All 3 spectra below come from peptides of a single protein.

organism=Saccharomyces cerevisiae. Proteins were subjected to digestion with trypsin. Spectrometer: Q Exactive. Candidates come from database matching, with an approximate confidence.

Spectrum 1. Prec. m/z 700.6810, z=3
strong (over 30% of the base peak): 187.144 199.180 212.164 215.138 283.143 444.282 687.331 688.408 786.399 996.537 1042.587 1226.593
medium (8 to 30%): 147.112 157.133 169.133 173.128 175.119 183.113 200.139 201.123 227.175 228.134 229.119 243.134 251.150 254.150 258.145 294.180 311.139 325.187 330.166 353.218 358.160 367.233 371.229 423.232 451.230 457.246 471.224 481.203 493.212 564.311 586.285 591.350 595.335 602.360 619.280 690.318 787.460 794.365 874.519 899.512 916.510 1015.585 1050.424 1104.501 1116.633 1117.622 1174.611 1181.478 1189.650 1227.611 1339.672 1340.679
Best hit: FYAELHIDDPIVTEYFK, probability 99%
Identified fragments:
y1 147.112
y2 294.180
y3 457.246
y4 586.285
y5 687.331
y6 786.399
y8 996.537
y10 1226.593
y11 1339.672
b2 311.139
b9 1104.501
b4-H2O 493.212
a2 283.143
int VTE 330.166
int AELH 451.230
int HIDD 481.203
y11 iso1 1340.679
Further peaks fit a co-eluting peptide: LGITVEVPFPSLK, charge 2, m/z 700.41; its peaks: y4 444.282, y5 591.350, y8 916.510, y9 1015.585, y10 1116.633

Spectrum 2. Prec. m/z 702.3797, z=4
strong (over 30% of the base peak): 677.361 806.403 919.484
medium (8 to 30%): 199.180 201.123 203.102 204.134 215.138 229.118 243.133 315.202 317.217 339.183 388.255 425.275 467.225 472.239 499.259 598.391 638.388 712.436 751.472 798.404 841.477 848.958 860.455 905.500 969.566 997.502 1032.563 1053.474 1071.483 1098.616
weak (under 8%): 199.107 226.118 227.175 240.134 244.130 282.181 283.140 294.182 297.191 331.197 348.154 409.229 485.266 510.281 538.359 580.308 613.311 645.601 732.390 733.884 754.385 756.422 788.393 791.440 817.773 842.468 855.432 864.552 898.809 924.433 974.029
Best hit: LDKDLFQHIDIQELEKENPLALGK, probability 99%
Identified fragments:
y2 204.134
y3 317.217
y4 388.255
y6 598.391
y7 712.436
y8 841.477
y9 969.566
y10 1098.616
y14++ 791.440
y15++ 848.958
y16++ 905.500
y17++ 974.029
b2 229.118
b4 472.239
b6 732.390
b7 860.455
b8 997.502
b8++ 499.259
b10++ 613.311
b12++ 733.884
b13++ 798.404
a2 201.123
int PLA 282.181

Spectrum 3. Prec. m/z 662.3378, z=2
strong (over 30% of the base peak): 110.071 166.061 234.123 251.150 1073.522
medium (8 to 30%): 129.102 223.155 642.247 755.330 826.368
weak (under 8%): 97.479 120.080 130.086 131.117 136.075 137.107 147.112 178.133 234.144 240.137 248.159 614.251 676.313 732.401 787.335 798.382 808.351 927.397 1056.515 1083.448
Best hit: IHPEDYHLATK, probability 99%
Identified fragments:
y1 147.112
y2 248.159
y6 732.401
y9 1073.522
b2 251.150
b6 755.330
y1-H2O 129.102
y1-NH3 130.086
a2 223.155
int PEDYH 642.247
imm(H) 110.071
imm(Y) 136.075

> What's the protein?
Transcription elongation factor SPT6 (SPT6, P23615).

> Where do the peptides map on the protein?
FYAELHIDDPIVTEYFK (437-453), IHPEDYHLATK (1021-1031), LDKDLFQHIDIQELEKENPLALGK (1297-1320).

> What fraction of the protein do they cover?
52 of 1451 residues, which is 4%.